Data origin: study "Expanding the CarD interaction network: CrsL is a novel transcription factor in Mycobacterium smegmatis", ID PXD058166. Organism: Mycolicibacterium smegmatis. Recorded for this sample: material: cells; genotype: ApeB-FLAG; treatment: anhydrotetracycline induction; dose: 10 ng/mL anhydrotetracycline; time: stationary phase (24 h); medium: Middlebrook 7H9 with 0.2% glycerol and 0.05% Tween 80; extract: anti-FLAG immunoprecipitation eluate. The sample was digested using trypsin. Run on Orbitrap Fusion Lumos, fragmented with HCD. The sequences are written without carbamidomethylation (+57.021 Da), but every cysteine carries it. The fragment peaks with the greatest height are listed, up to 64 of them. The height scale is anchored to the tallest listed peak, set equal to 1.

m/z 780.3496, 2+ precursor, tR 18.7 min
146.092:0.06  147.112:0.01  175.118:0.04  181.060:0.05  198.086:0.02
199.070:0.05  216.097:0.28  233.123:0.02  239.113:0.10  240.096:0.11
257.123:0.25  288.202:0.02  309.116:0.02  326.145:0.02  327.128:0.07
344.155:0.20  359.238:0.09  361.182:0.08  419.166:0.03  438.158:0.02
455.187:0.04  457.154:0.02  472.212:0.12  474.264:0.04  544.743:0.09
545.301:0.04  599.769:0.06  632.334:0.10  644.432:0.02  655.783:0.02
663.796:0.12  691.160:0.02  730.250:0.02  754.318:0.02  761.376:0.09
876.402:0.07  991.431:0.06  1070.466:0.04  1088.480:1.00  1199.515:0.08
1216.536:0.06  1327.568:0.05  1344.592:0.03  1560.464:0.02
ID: SQQQPDDESADALR (prob. 99%)
Modified residues: none | Formula: C61H98N20O28 | Calculated monoisotopic mass: 1558.6859 Da | Mass error: -0.8 ppm | Intensity explained: 83% | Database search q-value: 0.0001 | Organism: Mycolicibacterium smegmatis | Measured neutral mass: 1558.685 Da | Residues whose order the peaks leave open: S1-Q2
Interpreted peaks:
175.118: y1 +R
288.202: y2 +L
359.238: y3 +A
474.264: y4 +D
545.301: y5 +A
632.334: y6 +S
761.376: y7 +E
876.402: y8 +D
991.431: y9 +D
1088.480: y10 +P
544.743: y10^2
1216.536: y11 +Q
1344.592: y12 +Q
216.097: b2 +SQ
344.155: b3 +Q
472.212: b4 +Q
1070.466: y10-H2O
1199.515: y11-NH3
599.769: y11-H2O^2
1327.568: y12-NH3
663.796: y12-H2O^2
198.086: b2-H2O
199.070: b2-NH3
326.145: b3-H2O
327.128: b3-NH3
455.187: b4-NH3
257.123: int(QQ)
457.154: int(PDDE)